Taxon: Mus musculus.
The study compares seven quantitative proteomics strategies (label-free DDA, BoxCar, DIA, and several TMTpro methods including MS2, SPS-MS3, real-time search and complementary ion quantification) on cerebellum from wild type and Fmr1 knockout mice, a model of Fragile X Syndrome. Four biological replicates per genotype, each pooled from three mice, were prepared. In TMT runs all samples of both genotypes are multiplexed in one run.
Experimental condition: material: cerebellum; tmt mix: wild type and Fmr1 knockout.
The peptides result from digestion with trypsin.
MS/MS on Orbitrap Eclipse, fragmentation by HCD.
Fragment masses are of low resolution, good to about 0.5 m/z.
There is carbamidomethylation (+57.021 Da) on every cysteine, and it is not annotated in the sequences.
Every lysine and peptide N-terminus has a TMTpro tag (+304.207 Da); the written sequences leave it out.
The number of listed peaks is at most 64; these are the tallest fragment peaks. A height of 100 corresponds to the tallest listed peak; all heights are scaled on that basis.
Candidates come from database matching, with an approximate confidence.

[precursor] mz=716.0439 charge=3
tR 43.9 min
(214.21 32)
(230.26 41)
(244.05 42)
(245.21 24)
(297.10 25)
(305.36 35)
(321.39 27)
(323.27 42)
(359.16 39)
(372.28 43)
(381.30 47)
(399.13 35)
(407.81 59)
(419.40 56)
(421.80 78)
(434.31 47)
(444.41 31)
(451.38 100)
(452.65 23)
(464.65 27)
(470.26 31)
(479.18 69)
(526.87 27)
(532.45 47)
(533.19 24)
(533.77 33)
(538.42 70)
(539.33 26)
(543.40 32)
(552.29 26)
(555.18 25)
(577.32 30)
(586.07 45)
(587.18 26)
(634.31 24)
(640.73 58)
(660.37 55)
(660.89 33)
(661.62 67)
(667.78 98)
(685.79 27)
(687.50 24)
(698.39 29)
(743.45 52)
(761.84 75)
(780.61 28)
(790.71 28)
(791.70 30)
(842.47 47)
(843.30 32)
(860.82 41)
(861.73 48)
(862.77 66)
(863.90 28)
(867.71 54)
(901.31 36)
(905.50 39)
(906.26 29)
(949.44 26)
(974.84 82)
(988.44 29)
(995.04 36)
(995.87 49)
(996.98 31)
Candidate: EVQEDM(+15.99)NLSLESK
ID confidence: 99%
PTMs: oxidation on M6
Formula: C78[13C]14H154N18[15N]4O33S
Error: -1.0 ppm
Cleavages seen: 9 of 12
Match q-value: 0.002
Source protein: Cytochrome P450 7B1 (Cyp7b1, Q60991)
Residues the ladder does not order: V2-Q3, N7-L8, L10-E11
Fragment annotation: 451.38 = y1 | 538.42 = y2 | 661.62 = b3 | 640.73 = b8(2+) | 867.71 = y5 | 743.45 = y10(2+) | 434.31 = b1 | 905.50 = b5 | 790.71 = b4 | 780.61 = y4 | 526.87 = b6(2+) | 539.33 = y2 iso1